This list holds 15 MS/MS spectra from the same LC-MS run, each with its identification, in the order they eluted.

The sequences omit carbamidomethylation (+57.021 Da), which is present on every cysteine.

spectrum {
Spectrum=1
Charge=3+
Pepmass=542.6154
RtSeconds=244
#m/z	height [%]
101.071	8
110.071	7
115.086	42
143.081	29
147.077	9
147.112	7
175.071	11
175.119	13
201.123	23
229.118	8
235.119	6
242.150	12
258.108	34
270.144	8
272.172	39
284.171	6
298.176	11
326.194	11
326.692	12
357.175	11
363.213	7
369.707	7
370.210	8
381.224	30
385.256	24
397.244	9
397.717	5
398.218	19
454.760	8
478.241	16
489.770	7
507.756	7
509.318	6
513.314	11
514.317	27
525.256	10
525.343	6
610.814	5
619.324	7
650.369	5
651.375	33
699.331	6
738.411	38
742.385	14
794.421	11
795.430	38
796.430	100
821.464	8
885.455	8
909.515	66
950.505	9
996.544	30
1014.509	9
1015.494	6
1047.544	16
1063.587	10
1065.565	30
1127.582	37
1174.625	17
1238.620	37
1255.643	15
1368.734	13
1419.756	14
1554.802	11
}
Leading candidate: AADLQLEM[+15.9949]TQKPHK [99%]
Modifications: oxidation on M8
Monoisotopic mass: 1624.8243 Da
Observed mass: 1624.824 Da
Peak annotations:
y1 +K	147.112
y2 +H	284.171
y3 +P	381.224
y4 +K	509.318
y6 +TQ	738.411
y7 +M[+15.9949]	885.455
y8 +E	1014.509
y8++	507.756
y9 +L	1127.582
y10 +Q	1255.643
y11 +L	1368.734
y12++ +D	742.385
y13 +A	1554.802
b2 +AA	143.081
b3 +D	258.108
y3-H2O	363.213
y7-CH4SO	821.464
y8-CH4SO	950.505
y9-CH4SO	1063.587
y10-NH3	1238.620
y10-H2O++	619.324
y12-CH4SO	1419.756
a2	115.086
DLQ internal	357.175
Imm-Q	101.071
Imm-H	110.071

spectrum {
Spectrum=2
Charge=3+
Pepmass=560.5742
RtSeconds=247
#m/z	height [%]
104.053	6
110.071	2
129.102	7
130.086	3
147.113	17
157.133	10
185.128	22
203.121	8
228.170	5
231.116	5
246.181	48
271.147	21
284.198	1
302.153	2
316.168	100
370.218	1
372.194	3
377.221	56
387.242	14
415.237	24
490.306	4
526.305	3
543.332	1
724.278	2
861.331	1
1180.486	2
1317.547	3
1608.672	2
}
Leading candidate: ASGFHYGVHACEGCK [90%]
Modifications: only the fixed ones
Monoisotopic mass: 1678.6980 Da
Observed mass: 1678.701 Da
Peak annotations:
y1 +K	147.113
y6	724.278
y7 +H	861.331
y10 +YGV	1180.486
y11 +H	1317.547
y14 +SGF	1608.672
y1-H2O	129.102
y1-NH3	130.086
Imm-H	110.071

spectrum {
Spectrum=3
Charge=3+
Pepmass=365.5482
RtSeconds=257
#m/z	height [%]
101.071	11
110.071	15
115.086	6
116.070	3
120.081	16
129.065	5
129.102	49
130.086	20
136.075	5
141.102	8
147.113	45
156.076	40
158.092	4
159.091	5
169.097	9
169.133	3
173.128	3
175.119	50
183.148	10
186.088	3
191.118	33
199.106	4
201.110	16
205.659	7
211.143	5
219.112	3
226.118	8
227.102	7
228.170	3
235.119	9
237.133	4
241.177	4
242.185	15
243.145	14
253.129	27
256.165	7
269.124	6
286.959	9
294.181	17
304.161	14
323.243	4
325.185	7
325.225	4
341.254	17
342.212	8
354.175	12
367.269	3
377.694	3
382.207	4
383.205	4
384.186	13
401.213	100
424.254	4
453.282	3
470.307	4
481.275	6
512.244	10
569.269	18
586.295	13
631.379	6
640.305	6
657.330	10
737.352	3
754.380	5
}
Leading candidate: LKVPAGQPER [99%]
Modifications: none
Monoisotopic mass: 1093.6244 Da
Observed mass: 1093.623 Da
Peak annotations:
y1 +R	175.119
y2 +E	304.161
y3 +P	401.213
y3++	201.110
y5 +GQ	586.295
y6 +A	657.330
y7 +P	754.380
y7++	377.694
b2 +LK	242.185
b3 +V	341.254
y1-NH3	158.092
y3-H2O	383.205
y3-NH3	384.186
y4-NH3	512.244
y5-NH3	569.269
y6-NH3	640.305
y7-NH3	737.352
b3-H2O	323.243
b4-NH3++	211.143
PAG internal	226.118
VPAG internal	325.185
KVP internal	325.225
PAGQ internal	354.175
Imm-Q	101.071

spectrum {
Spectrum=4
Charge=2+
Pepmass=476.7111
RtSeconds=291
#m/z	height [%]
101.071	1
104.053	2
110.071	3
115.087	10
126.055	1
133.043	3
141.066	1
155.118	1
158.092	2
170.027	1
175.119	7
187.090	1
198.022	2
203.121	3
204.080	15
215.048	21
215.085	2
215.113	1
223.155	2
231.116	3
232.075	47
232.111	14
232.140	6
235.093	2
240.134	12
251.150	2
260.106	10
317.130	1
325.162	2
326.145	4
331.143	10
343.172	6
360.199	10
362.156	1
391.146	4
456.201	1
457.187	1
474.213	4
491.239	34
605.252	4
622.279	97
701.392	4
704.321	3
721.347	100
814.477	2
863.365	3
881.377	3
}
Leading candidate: ACVMMQGR [99%]
Modifications: only the fixed ones
Monoisotopic mass: 951.4089 Da
Observed mass: 951.408 Da
Peak annotations:
y1 +R	175.119
y2 +G	232.140
y3 +Q	360.199
y4 +M	491.239
y5 +M	622.279
y6 +V	721.347
y7 +C	881.377
b2 +AC	232.075
b3 +V	331.143
y1-NH3	158.092
y2-NH3	215.113
y3-NH3	343.172
y4-NH3	474.213
y5-NH3	605.252
y6-NH3	704.321
a2	204.080
VM-CO internal	203.121
VM internal	231.116
CV-CO internal	232.111
CV internal	260.106
MQG internal	317.130
VMM internal	362.156
CVM internal	391.146
Imm-Q	101.071
Imm-M	104.053
Imm-C(cam)	133.043

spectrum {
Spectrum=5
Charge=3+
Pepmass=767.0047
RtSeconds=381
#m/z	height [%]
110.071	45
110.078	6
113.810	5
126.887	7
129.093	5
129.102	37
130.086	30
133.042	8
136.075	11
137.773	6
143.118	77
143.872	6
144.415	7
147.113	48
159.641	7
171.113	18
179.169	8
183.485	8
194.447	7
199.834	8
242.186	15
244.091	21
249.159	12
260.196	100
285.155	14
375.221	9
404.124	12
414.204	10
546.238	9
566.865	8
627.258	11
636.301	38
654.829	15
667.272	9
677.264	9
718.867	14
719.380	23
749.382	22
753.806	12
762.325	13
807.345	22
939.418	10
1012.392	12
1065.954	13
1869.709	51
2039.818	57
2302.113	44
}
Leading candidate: GLNECLHNNGGCSHICTDLK [90%]
Modifications: only the fixed ones
Monoisotopic mass: 2297.9940 Da
Observed mass: 2297.992 Da
Peak annotations:
y1 +K	147.113
y2 +L	260.196
y3 +D	375.221
y5 +CT	636.301
y6 +I	749.382
b2 +GL	171.113
b3 +N	285.155
b4 +E	414.204
b18	2039.818
y1-H2O	129.102
y1-NH3	130.086
y2-H2O	242.186
b7-NH3	807.345
b10-H2O++	546.238
a2	143.118
NE internal	244.091
NEC internal	404.124
Imm-H	110.071
Imm-C(cam)	133.042

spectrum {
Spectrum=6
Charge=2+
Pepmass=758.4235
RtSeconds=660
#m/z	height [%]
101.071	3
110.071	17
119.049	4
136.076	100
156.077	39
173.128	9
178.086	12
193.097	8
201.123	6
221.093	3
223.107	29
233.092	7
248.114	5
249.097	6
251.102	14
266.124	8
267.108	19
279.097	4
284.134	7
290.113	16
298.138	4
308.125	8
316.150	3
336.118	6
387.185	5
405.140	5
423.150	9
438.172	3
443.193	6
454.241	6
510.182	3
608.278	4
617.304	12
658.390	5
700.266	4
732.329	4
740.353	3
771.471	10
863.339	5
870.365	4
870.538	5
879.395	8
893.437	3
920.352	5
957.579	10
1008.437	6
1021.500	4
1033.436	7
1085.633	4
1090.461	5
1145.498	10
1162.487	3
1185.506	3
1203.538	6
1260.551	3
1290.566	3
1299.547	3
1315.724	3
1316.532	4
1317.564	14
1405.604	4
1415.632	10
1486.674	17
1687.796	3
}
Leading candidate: TVTEQSVIIEQLR [90%]
Modifications: none
Monoisotopic mass: 1514.8304 Da
Observed mass: 1514.832 Da
Peak annotations:
y5	658.390
y6 +I	771.471
y7 +V	870.538
y8 +S	957.579
y9 +Q	1085.633
y11 +TE	1315.724
b2 +TV	201.123
a2	173.128
Imm-Q	101.071

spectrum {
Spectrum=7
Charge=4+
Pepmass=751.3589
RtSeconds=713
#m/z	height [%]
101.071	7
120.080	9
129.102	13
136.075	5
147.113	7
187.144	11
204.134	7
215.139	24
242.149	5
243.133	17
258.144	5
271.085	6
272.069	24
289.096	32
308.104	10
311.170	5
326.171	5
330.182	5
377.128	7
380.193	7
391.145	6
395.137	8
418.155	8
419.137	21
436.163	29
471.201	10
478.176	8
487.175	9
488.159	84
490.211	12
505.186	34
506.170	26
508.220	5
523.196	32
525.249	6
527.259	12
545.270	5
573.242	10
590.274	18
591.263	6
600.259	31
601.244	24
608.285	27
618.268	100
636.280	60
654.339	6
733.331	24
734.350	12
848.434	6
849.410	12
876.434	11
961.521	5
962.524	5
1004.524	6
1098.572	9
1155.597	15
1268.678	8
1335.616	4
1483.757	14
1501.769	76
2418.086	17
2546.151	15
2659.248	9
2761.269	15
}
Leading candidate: LETLQSVRPCFMDEYEKTEEELQK [90%]
Modifications: only the fixed ones
Monoisotopic mass: 3001.4049 Da
Observed mass: 3001.406 Da
Peak annotations:
y1 +K	147.113
y7	876.434
y8 +K	1004.524
y19	2418.086
y20 +Q	2546.151
y21 +L	2659.248
b2 +LE	243.133
y1-H2O	129.102
y2-NH3	258.144
b3-H2O	326.171
b6-H2O	654.339
a2	215.139
Imm-Q	101.071
Imm-F	120.080
Imm-Y	136.075

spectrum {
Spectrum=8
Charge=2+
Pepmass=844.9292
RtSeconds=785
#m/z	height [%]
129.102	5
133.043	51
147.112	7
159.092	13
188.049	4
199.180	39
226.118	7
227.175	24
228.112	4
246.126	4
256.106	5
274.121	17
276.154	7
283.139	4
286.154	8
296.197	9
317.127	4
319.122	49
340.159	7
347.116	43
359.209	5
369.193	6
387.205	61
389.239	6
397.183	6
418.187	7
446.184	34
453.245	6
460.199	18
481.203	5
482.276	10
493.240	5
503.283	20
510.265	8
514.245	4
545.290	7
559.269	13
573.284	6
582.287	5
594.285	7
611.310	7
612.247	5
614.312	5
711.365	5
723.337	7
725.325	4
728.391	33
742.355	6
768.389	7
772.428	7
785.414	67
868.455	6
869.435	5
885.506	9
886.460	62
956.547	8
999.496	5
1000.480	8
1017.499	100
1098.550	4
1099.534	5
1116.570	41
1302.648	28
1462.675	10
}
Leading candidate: ILCWVMTGPQNLEK [99%]
Modifications: only the fixed ones
Monoisotopic mass: 1687.8426 Da
Observed mass: 1687.844 Da
Peak annotations:
y1 +K	147.112
y2 +E	276.154
y3 +L	389.239
y4 +N	503.283
y6 +PQ	728.391
y7 +G	785.414
y8 +T	886.460
y9 +M	1017.499
y10 +V	1116.570
y11 +W	1302.648
y12 +C	1462.675
b2 +IL	227.175
b3 +C	387.205
b4 +W	573.284
y1-H2O	129.102
y5-NH3	614.312
y6-NH3	711.365
y7-NH3	768.389
y8-H2O	868.455
y8-NH3	869.435
y9-H2O	999.496
y9-NH3	1000.480
y10-H2O	1098.550
y10-NH3	1099.534
b3-H2O	369.193
a2	199.180
a3	359.209
a4	545.290
PQ internal	226.118
LC-CO internal	246.126
LC internal	274.121
GPQ internal	283.139
WV internal	286.154
CW-CO internal	319.122
PQN internal	340.159
CW internal	347.116
GPQN internal	397.183
CWV internal	446.184
PQNL internal	453.245
LCW internal	460.199
LCWV internal	559.269
PQNLE internal	582.287
Imm-C(cam)	133.043
Imm-W	159.092

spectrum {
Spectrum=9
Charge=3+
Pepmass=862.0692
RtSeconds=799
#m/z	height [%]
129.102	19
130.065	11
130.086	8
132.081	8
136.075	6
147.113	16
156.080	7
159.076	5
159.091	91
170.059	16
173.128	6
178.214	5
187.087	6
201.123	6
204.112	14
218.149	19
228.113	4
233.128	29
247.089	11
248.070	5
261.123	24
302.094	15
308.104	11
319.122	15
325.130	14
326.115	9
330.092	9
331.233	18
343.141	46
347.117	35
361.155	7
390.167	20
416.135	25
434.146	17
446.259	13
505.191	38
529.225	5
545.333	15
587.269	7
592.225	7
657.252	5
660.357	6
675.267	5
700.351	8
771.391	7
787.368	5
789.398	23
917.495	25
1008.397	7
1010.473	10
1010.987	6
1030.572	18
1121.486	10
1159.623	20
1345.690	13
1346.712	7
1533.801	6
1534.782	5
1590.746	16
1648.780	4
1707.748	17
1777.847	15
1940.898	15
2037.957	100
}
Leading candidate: WCSLPYEDSTWELKEDVDLAK [99%]
Modifications: only the fixed ones
Monoisotopic mass: 2583.1839 Da
Observed mass: 2583.186 Da
Peak annotations:
y1 +K	147.113
y2 +A	218.149
y3 +L	331.233
y4 +D	446.259
y5 +V	545.333
y6 +D	660.357
y7 +E	789.398
y8 +K	917.495
y9 +L	1030.572
y10 +E	1159.623
y11 +W	1345.690
y13 +ST	1533.801
y14 +D	1648.780
y15 +E	1777.847
y16 +Y	1940.898
y17 +P	2037.957
b2 +WC	347.117
b3 +S	434.146
y1-H2O	129.102
y1-NH3	130.086
y2-NH3	201.123
y7-H2O	771.391
y17-H2O++	1010.473
y17-NH3++	1010.987
b3-H2O	416.135
b4-H2O	529.225
a2	319.122
PY-CO internal	233.128
CS internal	248.070
PY internal	261.123
CSL-H2O internal	343.141
CSL internal	361.155
PYE internal	390.167
PYED internal	505.191
PYEDS internal	592.225
Imm-Y	136.075
Imm-W	159.091

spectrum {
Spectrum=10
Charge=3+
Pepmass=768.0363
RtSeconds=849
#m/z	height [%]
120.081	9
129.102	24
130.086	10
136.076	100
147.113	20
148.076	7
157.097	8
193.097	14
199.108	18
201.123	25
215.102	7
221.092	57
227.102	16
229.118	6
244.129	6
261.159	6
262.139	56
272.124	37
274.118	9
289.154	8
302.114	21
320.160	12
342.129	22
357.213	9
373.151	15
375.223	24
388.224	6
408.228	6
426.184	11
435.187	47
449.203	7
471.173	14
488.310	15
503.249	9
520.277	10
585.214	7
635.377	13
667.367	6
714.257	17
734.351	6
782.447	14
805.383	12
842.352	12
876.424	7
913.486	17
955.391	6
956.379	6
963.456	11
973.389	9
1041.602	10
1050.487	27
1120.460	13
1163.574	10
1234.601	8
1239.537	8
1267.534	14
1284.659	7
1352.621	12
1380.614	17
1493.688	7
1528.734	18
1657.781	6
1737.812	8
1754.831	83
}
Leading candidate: YGVDIPEDENEKMFFLIDK [99%]
Modifications: none
Monoisotopic mass: 2301.0875 Da
Observed mass: 2301.087 Da
Peak annotations:
y1 +K	147.113
y2 +D	262.139
y3 +I	375.223
y4 +L	488.310
y5 +F	635.377
y6 +F	782.447
y7 +M	913.486
y10 +NEK	1284.659
y12 +DE	1528.734
y13 +E	1657.781
y14 +P	1754.831
b2 +YG	221.092
b3 +V	320.160
b4 +D	435.187
y1-H2O	129.102
y1-NH3	130.086
y2-H2O	244.129
y3-H2O	357.213
y14-NH3	1737.812
a2	193.097
GV internal	157.097
PE-CO internal	199.108
DI-CO internal	201.123
VD internal	215.102
PE internal	227.102
DI internal	229.118
FL internal	261.159
GVD internal	272.124
PED internal	342.129
FFL internal	408.228
MFF internal	426.184
PEDE internal	471.173
PEDEN internal	585.214
PEDENE internal	714.257
Imm-F	120.081
Imm-Y	136.076

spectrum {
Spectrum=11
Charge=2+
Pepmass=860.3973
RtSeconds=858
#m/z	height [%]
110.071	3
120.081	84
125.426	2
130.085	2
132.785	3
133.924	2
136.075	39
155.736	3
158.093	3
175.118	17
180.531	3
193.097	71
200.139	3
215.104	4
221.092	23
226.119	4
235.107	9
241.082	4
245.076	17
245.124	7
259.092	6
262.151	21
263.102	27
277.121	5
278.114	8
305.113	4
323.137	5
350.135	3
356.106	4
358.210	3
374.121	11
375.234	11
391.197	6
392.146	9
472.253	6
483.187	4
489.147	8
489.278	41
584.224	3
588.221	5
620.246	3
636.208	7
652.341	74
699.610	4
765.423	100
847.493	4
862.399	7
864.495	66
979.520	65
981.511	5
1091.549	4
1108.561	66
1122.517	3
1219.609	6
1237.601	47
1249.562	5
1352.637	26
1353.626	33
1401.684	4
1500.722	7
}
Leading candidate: GYFDEEDVLYNISR [99%]
Modifications: none
Monoisotopic mass: 1718.7788 Da
Observed mass: 1718.780 Da
Peak annotations:
y1 +R	175.118
y2 +S	262.151
y3 +I	375.234
y4 +N	489.278
y5 +Y	652.341
y6 +L	765.423
y7 +V	864.495
y8 +D	979.520
y9 +E	1108.561
y10 +E	1237.601
y11 +D	1352.637
b2 +GY	221.092
b4 +FD	483.187
y1-NH3	158.093
y2-NH3	245.124
y3-NH3	358.210
y4-NH3	472.253
a2	193.097
DV internal	215.104
FD-CO internal	235.107
EE-H2O internal	241.082
DE internal	245.076
EE internal	259.092
FD internal	263.102
YN internal	278.114
DEE-H2O internal	356.106
DEE internal	374.121
LYN internal	391.197
FDE internal	392.146
DEED internal	489.147
Imm-F	120.081
Imm-Y	136.075

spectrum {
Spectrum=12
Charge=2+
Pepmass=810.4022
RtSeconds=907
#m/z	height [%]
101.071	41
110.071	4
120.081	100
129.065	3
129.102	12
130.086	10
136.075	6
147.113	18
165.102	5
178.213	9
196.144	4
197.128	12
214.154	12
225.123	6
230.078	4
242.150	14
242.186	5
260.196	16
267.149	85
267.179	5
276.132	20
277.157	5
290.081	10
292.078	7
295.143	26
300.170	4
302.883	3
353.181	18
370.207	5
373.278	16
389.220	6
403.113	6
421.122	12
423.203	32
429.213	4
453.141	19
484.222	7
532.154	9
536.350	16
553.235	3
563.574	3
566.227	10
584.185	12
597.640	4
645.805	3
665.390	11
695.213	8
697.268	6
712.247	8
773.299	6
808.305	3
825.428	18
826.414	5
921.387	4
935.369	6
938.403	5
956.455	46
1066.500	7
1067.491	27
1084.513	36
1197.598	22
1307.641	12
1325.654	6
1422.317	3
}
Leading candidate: FFQLQMCEYLLK [99%]
Modifications: only the fixed ones
Monoisotopic mass: 1618.7888 Da
Observed mass: 1618.790 Da
Peak annotations:
y1 +K	147.113
y2 +L	260.196
y3 +L	373.278
y5 +EY	665.390
y7 +MC	956.455
y8 +Q	1084.513
y9 +L	1197.598
y10 +Q	1325.654
b2 +FF	295.143
b3 +Q	423.203
y1-H2O	129.102
y1-NH3	130.086
y2-H2O	242.186
y8-H2O	1066.500
y8-NH3	1067.491
y10-H2O	1307.641
a2	267.149
QL-CO internal	214.154
QL internal	242.150
FQ internal	276.132
CE internal	290.081
MC internal	292.078
QLQ internal	370.207
FQL internal	389.220
MCE internal	421.122
CEY internal	453.141
CEYL internal	566.227
MCEY internal	584.185
Imm-Q	101.071
Imm-F	120.081
Imm-Y	136.075

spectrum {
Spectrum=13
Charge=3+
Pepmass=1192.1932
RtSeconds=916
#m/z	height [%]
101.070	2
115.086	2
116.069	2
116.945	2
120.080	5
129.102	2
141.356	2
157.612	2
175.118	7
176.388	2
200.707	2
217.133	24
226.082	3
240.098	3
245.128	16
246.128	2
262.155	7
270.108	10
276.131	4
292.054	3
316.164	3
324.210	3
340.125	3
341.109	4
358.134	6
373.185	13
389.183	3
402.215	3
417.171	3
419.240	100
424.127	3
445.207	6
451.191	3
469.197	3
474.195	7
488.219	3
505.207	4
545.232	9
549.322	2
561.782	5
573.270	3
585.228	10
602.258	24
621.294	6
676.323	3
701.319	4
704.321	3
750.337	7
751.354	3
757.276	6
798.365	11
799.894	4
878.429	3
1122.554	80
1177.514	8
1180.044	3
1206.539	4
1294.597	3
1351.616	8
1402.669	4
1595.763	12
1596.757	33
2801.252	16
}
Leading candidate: GDPFQNDPFAEQQTTSTDPFGGDPFKESDPFR [90%]
Modifications: none
Monoisotopic mass: 3573.5597 Da
Observed mass: 3573.558 Da
Peak annotations:
y1 +R	175.118
y3 +PF	419.240
y5 +SD	621.294
y6 +E	750.337
y7 +K	878.429
y9 +PF	1122.554
y9++	561.782
y11 +GD	1294.597
y12 +G	1351.616
y12++	676.323
y14 +PF	1595.763
y14++	798.365
y25	2801.252
b3 +GDP	270.108
b4 +F	417.171
b5 +Q	545.232
y3-NH3	402.215
b7-NH3	757.276
PF-CO internal	217.133
PF internal	245.128
FQ internal	276.131
PFA internal	316.164
QND internal	358.134
PFQ internal	373.185
PFAE internal	445.207
NDPF internal	474.195
PFAEQQ internal	701.319
PFKESD internal	704.321
Imm-Q	101.070
Imm-F	120.080

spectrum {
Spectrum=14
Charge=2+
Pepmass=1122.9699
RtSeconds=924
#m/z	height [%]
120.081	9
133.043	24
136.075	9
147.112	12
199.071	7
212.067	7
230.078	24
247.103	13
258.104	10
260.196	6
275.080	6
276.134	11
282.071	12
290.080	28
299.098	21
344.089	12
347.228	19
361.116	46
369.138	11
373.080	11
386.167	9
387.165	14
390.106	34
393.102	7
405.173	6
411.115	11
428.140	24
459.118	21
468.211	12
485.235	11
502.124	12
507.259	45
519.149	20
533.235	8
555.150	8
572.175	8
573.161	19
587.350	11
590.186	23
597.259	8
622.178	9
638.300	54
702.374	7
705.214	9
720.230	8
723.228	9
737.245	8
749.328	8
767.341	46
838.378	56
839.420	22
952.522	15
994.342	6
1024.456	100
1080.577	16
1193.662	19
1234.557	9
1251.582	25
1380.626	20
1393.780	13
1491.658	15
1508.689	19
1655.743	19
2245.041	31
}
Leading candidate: DNCEAFQEQVWAEMCSIK [99%]
Modifications: only the fixed ones
Monoisotopic mass: 2243.9286 Da
Observed mass: 2243.925 Da
Peak annotations:
y1 +K	147.112
y2 +I	260.196
y3 +S	347.228
y4 +C	507.259
y5 +M	638.300
y6 +E	767.341
y7 +A	838.378
y8 +W	1024.456
y10 +QV	1251.582
y11 +E	1380.626
y12 +Q	1508.689
y13 +F	1655.743
b2 +DN	230.078
b3 +C	390.106
b4 +E	519.149
b5 +A	590.186
y6-H2O	749.328
y10-NH3	1234.557
y12-NH3	1491.658
b2-H2O	212.067
b3-NH3	373.080
b4-NH3	502.124
b5-H2O	572.175
b5-NH3	573.161
b6-NH3	720.230
NC internal	275.080
FQ internal	276.134
CE internal	290.080
CEA internal	361.116
QEQ internal	386.167
WAE internal	387.165
FQE internal	405.173
QEQV internal	485.235
FQEQ internal	533.235
Imm-F	120.081
Imm-C(cam)	133.043

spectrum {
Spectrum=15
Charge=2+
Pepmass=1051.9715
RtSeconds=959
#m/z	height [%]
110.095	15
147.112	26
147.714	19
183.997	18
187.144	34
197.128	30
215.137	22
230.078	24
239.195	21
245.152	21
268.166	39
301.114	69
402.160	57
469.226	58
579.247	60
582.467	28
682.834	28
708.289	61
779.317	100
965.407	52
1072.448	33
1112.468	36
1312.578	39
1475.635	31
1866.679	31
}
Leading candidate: LTANDIYAEFWAEGDEMK [90%]
Modifications: none
Monoisotopic mass: 2101.9303 Da
Observed mass: 2101.928 Da
Peak annotations:
y1 +K	147.112
y5	579.247
y6 +E	708.289
y7 +A	779.317
y8 +W	965.407
y9 +F	1112.468
y12 +YAE	1475.635
b2 +LT	215.137
b2-H2O	197.128
b3-H2O	268.166
a2	187.144
ND internal	230.078
AND internal	301.114
TAND internal	402.160

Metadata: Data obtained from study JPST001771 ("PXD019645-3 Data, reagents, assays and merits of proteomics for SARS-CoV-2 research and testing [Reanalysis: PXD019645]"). Enzymatic digestion was performed using trypsin. Mass spectrometer used: Orbitrap Fusion Lumos.